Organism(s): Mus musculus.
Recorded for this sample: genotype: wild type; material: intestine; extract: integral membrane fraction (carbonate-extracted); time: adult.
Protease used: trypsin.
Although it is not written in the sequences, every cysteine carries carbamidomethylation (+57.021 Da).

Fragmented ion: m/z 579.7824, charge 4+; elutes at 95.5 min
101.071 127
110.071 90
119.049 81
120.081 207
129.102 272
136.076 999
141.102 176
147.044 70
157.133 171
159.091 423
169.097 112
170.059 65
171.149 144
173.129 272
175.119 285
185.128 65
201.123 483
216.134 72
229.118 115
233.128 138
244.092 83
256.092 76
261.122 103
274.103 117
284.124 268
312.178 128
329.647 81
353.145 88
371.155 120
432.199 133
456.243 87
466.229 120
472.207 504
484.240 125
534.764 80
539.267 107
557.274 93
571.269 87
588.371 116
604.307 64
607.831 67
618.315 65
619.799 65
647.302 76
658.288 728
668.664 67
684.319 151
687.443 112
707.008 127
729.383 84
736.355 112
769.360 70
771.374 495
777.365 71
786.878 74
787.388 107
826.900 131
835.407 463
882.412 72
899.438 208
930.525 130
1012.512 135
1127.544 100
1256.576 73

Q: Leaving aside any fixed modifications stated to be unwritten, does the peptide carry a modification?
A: None.

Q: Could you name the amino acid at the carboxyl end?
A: That is arginine (R).

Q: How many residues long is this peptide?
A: It has 19 residues.

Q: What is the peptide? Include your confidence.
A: YPADSLPTSKEDLQLWCHR
Confidence: 99%

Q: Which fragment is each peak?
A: 101.071 = imm Q, 110.071 = imm H, 136.076 = imm Y, 141.102 = int(PA-CO), 159.091 = imm W, 169.097 = int(PA), 173.129 = int(SL-CO), 175.119 = y1, 201.123 = int(SL), 216.134 = int(SK), 229.118 = int(DL), 233.128 = a2, 256.092 = int(ADS-H2O), 261.122 = b2, 274.103 = int(ADS), 284.124 = int(PAD), 312.178 = y2, 329.647 = y4++, 371.155 = int(PADS), 472.207 = y3, 484.240 = int(PADSL), 557.274 = y13+++, 647.302 = b6, 658.288 = y4, 684.319 = y10-NH3++, 736.355 = y11++, 771.374 = y5, 786.878 = y12++, 826.900 = y13-NH3++, 835.407 = y13++, 882.412 = y6-NH3, 899.438 = y6, 1012.512 = y7, 1127.544 = y8, 1256.576 = y9

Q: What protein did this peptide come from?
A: Lysocardiolipin acyltransferase 1 (Lclat1, Q3UN02), residues 250 to 268.

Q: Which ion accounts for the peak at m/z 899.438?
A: Ion y6 is the peak at m/z 899.438: the last 6 residues (QLWCHR), charge 1+.

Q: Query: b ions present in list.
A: b2 and b6.